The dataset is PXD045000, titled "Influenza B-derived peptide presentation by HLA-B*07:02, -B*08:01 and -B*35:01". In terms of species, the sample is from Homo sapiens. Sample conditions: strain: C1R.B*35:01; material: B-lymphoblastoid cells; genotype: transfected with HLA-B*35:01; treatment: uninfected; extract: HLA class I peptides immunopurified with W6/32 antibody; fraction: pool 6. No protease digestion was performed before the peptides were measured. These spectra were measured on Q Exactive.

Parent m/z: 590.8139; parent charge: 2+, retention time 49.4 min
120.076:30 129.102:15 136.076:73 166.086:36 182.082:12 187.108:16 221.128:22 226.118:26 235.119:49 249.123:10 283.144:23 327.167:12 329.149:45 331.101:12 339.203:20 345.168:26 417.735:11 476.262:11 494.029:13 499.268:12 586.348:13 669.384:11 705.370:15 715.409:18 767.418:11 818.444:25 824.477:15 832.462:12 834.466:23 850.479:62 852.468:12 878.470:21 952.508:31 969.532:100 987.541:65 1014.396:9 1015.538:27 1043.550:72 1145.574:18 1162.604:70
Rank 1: HPQIKTFYF
P(correct): 99%
PTMs: none; Calculated mass: 1179.6077 Da; Mass error: +4.7 ppm; Intensity explained: 55%; Bonds covered: 6 of 8; Order not shown by the fragments: K5-F7
Identified fragments:
y1 166.086
y2 329.149
y6 818.444
y8 1043.550
b2 235.119
b4 476.262
b7 852.468
b8 1015.538
b3-H2O 345.168
b5-H2O 586.348
b7-H2O 834.466
b7-H2O++ 417.735
b8-H2O++ 499.268
a7 824.477
a8 987.541
TF-CO internal 221.128
PQ internal 226.118
TF internal 249.123
PQI internal 339.203
PQIKTF internal 715.409
imm. Y 136.076